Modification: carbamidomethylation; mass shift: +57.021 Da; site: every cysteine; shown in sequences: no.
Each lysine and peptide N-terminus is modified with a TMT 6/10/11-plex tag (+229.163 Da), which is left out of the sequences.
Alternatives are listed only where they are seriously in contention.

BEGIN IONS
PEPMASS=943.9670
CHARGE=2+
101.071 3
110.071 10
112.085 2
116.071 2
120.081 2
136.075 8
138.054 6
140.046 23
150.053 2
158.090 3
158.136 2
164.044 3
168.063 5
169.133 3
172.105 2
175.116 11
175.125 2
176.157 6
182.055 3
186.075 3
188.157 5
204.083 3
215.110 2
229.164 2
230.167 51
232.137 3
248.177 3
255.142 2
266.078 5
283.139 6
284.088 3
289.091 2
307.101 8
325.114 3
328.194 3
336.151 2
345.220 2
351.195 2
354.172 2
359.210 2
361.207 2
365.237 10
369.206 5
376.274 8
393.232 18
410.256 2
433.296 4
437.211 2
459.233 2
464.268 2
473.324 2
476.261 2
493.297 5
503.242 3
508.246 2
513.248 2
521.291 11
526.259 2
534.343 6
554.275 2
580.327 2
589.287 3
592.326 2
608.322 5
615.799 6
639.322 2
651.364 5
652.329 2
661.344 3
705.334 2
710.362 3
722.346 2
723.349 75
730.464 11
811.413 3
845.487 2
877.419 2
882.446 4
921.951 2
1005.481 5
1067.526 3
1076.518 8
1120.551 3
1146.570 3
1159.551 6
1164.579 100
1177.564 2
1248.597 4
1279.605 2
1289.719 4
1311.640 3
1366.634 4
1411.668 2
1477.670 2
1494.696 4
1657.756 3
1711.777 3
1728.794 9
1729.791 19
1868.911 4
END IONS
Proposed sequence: YQSDPGQATAYMLGR (prob. 99%)
Calculated monoisotopic mass: 1885.9195 Da; Precursor mass error: -0.0 ppm; Explained intensity: 62%; Precursor neutral mass: 1885.919 Da; Residues the ladder does not order: none
Annotated peaks:
* 1164.58 = y11
* 723.35 = b4
* 230.17 = intact tag
* 393.23 = b1
* 175.12 = y1
* 521.29 = b2
* 365.24 = a1
* 136.08 = imm. Y
* 1076.52 = b8
* 1159.55 = b9-H2O
* 283.14 = int(PGQ)
* 608.32 = b3
* 493.30 = a2
* 1005.48 = b7
* 882.45 = y8
* 1248.60 = b10
* 1494.70 = y14
* 1366.63 = y13
* 811.41 = y7
* 1146.57 = y11-H2O
* 710.36 = y6
* 158.09 = y1-NH3
* 1067.53 = y10
* 232.14 = y2
* 328.19 = y3-NH3
* 101.07 = imm. Q
* 580.33 = a3
* 345.22 = y3
* 877.42 = b6
* 1177.56 = b9
* 476.26 = y4
* 215.11 = y2-NH3
* 112.09 = imm. R-NH3
* 526.26 = int(PGQATA)
* 1411.67 = b11
* 705.33 = b4-H2O
* 1279.61 = y12
* 639.32 = y5
* 336.15 = int(TAY)
* 1477.67 = y14-NH3
* 459.23 = y4-NH3

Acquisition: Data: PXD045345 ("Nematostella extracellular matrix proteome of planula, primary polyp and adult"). The analysed material came from Nematostella vectensis. Conditions of this sample: material: decellularized mesoglea (extracellular matrix). The peptides come from proteins digested with trypsin. The instrument used was Q Exactive.